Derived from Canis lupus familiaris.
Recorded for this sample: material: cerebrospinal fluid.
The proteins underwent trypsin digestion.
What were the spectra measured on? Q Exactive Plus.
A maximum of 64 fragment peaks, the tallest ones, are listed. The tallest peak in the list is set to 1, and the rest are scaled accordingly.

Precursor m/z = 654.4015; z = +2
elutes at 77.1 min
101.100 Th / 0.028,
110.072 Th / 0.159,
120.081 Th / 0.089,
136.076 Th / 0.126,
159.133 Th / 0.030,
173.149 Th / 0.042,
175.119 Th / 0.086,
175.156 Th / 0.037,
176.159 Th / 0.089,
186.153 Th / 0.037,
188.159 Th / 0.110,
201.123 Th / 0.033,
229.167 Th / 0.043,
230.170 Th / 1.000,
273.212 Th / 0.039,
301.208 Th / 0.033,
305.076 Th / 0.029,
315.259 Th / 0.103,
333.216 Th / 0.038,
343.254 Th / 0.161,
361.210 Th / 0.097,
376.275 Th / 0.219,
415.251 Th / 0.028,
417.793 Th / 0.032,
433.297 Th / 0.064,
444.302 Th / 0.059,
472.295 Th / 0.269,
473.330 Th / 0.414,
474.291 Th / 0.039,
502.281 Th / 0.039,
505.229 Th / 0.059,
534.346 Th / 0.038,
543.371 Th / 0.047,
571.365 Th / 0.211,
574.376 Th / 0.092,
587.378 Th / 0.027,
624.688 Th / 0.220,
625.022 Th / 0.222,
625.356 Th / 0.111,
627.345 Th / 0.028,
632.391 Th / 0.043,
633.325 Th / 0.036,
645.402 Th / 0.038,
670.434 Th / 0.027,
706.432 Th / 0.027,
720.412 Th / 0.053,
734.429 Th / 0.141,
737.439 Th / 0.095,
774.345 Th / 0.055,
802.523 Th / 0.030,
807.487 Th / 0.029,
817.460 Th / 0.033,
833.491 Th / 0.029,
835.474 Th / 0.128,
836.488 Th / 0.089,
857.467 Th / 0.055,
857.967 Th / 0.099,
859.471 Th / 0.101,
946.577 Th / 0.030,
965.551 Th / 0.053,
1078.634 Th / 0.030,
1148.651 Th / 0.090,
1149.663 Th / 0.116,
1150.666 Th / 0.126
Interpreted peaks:
y1 +K(tmt): 376.275
y2 +P: 473.330
y3 +T: 574.376
y4 +Y: 737.439
y6 +EV: 965.551
b1 +(tmt)-L: 343.254
b2 +E: 472.295
b3 +V: 571.365
b4 +Y: 734.429
b5 +T: 835.474
y4-NH3: 720.412
b5-H2O: 817.460
a1: 315.259
a2: 444.302
a3: 543.371
a4: 706.432
a5: 807.487
parent-H2O^2+: 645.402
imm(Y): 136.076
cleaved tag: 230.170
Best hit: (tmt)-LEVYTPK(tmt)
Certainty: 99%
Runners-up: -
Theoretical neutral mass: 1306.7902 Da; Precursor mass error: -1.4 ppm; Bond coverage: 6 of 6; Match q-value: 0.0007; Precursor neutral mass: 1306.788 Da; Order not shown by the fragments: none